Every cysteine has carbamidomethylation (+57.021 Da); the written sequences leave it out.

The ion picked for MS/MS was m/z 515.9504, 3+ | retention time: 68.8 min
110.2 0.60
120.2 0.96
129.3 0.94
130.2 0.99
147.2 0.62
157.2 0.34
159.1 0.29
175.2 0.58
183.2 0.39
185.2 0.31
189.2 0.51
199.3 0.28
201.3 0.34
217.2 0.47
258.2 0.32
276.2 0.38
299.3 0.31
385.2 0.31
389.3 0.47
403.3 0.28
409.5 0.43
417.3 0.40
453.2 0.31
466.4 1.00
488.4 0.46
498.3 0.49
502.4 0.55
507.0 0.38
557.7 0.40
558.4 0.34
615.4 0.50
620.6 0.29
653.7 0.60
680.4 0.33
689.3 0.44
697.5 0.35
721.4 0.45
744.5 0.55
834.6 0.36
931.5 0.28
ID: SETKNELEILLEK (prob. 0.99)
Mods: none
Elemental formula: C67H116N16O25
Precursor mass error: -0.2 ppm
Share of listed intensity explained: 32%
Cleavages seen: 8 of 12
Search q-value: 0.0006
Neutral mass: 1544.829 Da
Residues whose order the peaks leave open: S1-E2, T3-E6
Assigned peaks: 466.4: b8^2+ | 147.2: y1 | 744.5: y6 | 502.4: y4 | 189.2: a2 | 615.4: y5 | 217.2: b2 | 389.3: y3 | 689.3: b6 | 276.2: y2 | 199.3: b2-18 | 931.5: b8

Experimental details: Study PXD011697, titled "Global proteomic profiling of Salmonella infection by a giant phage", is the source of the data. The sample under study is from Salmonella phage SPN3US. Protein cleavage by trypsin. The data come from Orbitrap Fusion Lumos. Fragments were measured at unit resolution, so match them within 0.5 m/z.